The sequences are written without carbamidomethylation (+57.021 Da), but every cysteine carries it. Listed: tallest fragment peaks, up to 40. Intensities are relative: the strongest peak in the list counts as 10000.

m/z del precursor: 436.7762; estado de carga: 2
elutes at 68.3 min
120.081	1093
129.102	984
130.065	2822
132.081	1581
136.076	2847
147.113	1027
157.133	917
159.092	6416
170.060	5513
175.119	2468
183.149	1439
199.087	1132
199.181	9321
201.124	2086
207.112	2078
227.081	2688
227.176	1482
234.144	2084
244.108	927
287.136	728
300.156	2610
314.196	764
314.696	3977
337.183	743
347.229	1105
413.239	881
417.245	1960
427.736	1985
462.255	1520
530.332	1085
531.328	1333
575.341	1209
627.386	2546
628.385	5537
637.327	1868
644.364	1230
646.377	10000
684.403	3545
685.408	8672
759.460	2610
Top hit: IIAIDLSK (prob. 98%)
Modified residues: none
Molecular formula: C40H73N9O12
Monoisotopic mass: 871.5379 Da
Error: -0.0 ppm
Observed mass: 871.538 Da
Fragment matches:
120.081	1093 unknown
129.102	984 y1-18
130.065	2822 unknown
132.081	1581 unknown
136.076	2847 unknown
147.113	1027 y1
157.133	917 unknown
159.092	6416 unknown
170.060	5513 unknown
175.119	2468 unknown
183.149	1439 unknown
199.087	1132 unknown
199.181	9321 a2
201.124	2086 unknown
207.112	2078 unknown
227.081	2688 unknown
227.176	1482 b2
234.144	2084 y2
244.108	927 unknown
287.136	728 unknown
300.156	2610 internal-AID
314.196	764 unknown
314.696	3977 unknown
337.183	743 unknown
347.229	1105 y3
413.239	881 internal-IAID
417.245	1960 unknown
427.736	1985 unknown
462.255	1520 y4
530.332	1085 unknown
531.328	1333 unknown
575.341	1209 y5
627.386	2546 unknown
628.385	5537 unknown
637.327	1868 unknown
644.364	1230 unknown
646.377	10000 y6
684.403	3545 unknown
685.408	8672 unknown
759.460	2610 y7
Likely co-fragmented peptide: WGPILER [z=2] - y1 175.12, b2 244.11, y3 417.25, y4 530.33, y5 627.39, y6 684.40

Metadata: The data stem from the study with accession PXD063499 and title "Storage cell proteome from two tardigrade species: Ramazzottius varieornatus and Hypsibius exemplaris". Species in the dataset: Ramazzottius varieornatus and Hypsibius exemplaris. Sample details: material: storage cells; treatment: starved 48 h. For digestion, trypsin was used. Measured on Orbitrap Exploris 480 (HCD).